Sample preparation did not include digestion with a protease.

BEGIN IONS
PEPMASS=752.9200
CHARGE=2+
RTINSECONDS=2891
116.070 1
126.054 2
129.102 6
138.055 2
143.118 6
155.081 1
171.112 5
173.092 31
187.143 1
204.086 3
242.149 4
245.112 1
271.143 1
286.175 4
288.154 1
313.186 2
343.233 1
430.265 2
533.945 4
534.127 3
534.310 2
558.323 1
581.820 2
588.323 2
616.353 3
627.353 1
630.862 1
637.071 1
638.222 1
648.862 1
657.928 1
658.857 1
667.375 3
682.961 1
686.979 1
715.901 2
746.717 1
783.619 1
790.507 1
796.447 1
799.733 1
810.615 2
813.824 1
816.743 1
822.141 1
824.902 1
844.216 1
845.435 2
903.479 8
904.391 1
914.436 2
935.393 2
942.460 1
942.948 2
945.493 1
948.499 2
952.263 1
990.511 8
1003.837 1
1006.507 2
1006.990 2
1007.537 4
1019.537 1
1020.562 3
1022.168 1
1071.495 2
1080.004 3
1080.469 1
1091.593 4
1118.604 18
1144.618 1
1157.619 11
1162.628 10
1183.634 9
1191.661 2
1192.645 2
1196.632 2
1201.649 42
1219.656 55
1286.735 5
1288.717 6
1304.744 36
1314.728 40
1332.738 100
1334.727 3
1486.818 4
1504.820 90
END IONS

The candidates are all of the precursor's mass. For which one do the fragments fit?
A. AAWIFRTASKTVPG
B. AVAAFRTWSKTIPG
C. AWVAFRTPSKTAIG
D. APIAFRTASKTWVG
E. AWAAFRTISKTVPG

Chosen: B (AVAAFRTWSKTIPG). How many b and y ions does each candidate match? 2 for A, 13 for B, 2 for C, 0 for D and 2 for E.

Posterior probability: 0.99
Annotation:
143.118 a2
155.081 y2-H2O
171.112 b2
173.092 y2
242.149 b3
286.175 y3
313.186 b4
343.233 internal KTI
430.265 internal SKTI
616.353 b6
658.857 y12-H2O²⁺
903.479 b8
990.511 b9
1118.604 b10
1191.661 a11
1192.645 y10
1201.649 b11-H2O
1219.656 b11
1304.744 a12
1314.728 b12-H2O
1332.738 b12
1334.727 y12
1504.820 prec